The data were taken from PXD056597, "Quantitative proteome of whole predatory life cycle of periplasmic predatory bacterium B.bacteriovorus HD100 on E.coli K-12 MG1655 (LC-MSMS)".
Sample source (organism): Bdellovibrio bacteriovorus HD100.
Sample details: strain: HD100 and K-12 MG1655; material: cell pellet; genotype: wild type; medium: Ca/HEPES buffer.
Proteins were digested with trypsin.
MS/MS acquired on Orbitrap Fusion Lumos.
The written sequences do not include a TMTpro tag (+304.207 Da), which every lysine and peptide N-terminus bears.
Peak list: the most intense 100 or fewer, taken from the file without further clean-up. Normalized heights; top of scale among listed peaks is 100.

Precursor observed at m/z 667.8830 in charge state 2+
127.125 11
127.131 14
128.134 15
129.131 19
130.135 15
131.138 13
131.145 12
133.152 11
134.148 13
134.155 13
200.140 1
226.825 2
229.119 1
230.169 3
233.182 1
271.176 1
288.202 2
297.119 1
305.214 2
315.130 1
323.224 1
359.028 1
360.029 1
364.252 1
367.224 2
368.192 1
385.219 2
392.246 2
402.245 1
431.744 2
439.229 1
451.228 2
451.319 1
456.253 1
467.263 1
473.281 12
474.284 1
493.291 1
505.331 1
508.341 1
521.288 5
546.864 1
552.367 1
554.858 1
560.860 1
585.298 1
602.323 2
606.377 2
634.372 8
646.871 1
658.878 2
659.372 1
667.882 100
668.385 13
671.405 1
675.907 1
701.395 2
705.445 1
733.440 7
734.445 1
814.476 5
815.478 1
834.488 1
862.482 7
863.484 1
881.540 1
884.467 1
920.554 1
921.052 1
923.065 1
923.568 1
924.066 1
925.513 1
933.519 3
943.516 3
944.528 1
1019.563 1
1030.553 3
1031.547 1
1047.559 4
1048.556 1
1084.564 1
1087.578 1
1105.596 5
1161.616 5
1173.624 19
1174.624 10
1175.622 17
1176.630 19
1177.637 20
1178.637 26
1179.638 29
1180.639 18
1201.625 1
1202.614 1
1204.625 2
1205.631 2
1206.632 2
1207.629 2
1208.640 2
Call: SELVEANLR
How sure: high, 99%
Modified residues: only the fixed ones
Molecular formula: C51[13C]7H100N14[15N]2O19
Matched intensity: 61%
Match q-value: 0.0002
From protein: RNA polymerase sigma factor SigA (rpoD, Q6MR57)
Protein positions: 373-381
Order not fixed by the main ion series: L8-R9
Fragment ions:
| m/z | ion |
|---|---|
| 288.202 | y2+ |
| 402.245 | y3+ |
| 473.281 | y4+ |
| 602.323 | y5+ |
| 701.395 | y6+ |
| 814.476 | y7+ |
| 943.516 | y8+ |
| 392.246 | b1+ |
| 521.288 | b2+ |
| 634.372 | b3+ |
| 733.440 | b4+ |
| 862.482 | b5+ |
| 933.519 | b6+ |
| 1047.559 | b7+ |
| 271.176 | y2-NH3+ |
| 385.219 | y3-NH3+ |
| 456.253 | y4-NH3+ |
| 585.298 | y5-NH3+ |
| 925.513 | y8-H2O+ |
| 364.252 | a1+ |
| 493.291 | a2+ |
| 606.377 | a3+ |
| 705.445 | a4+ |
| 834.488 | a5+ |
| 1019.563 | a7+ |
| 658.878 | parent-H2O++ |
| 659.372 | parent-NH3++ |
| 667.882 | parent++ |
| 297.119 | internal EAN-H2O |
| 315.130 | internal EAN |
| 305.214 | whole tag |
| 127.125 | reporter ion |
| 127.131 | reporter ion |
| 128.134 | reporter ion |
| 129.131 | reporter ion |
| 130.135 | reporter ion |
| 131.138 | reporter ion |
| 131.145 | reporter ion |
| 133.152 | reporter ion |
| 134.148 | reporter ion |
| 134.155 | reporter ion |
| 474.284 | y4+ isotope |
| 668.385 | parent++ isotope |
| 734.445 | b4+ isotope |
| 815.478 | y7+ isotope |
| 863.484 | b5+ isotope |
| 1048.556 | b7+ isotope |